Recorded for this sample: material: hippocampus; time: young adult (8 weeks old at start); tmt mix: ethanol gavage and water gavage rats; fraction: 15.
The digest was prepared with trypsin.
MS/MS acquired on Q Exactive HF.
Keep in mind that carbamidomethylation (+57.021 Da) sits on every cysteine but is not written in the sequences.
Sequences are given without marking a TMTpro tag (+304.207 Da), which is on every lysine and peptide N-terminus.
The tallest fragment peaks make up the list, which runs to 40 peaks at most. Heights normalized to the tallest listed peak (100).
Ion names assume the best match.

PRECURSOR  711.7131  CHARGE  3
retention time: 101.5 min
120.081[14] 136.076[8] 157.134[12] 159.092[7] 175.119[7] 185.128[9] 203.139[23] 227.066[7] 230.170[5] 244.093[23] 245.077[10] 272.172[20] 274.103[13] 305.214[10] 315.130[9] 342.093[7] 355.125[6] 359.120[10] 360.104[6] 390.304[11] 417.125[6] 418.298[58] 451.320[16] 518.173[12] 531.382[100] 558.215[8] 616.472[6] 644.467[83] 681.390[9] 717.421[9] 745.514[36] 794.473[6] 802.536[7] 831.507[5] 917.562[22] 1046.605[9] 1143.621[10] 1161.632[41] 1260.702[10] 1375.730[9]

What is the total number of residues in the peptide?
The peptide is 17 residues long.

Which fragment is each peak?
185.128  y2-18
203.139  y2
227.066  internal DE-18
244.093  internal DQ
245.077  internal DE
274.103  internal TGD
305.214  tag ion
315.130  internal DQA
342.093  internal DED-18
359.120  internal DQD
360.104  internal DED
390.304  a1
417.125  internal GDED
418.298  b1
531.382  b2
616.472  a3
644.467  b3
745.514  b4
802.536  b5
917.562  b6
1046.605  b7
1143.621  b8-18
1161.632  b8
1260.702  b9
1375.730  b10

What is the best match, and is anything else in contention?
IIITGDEDVDQDQALAL (confidence 99%)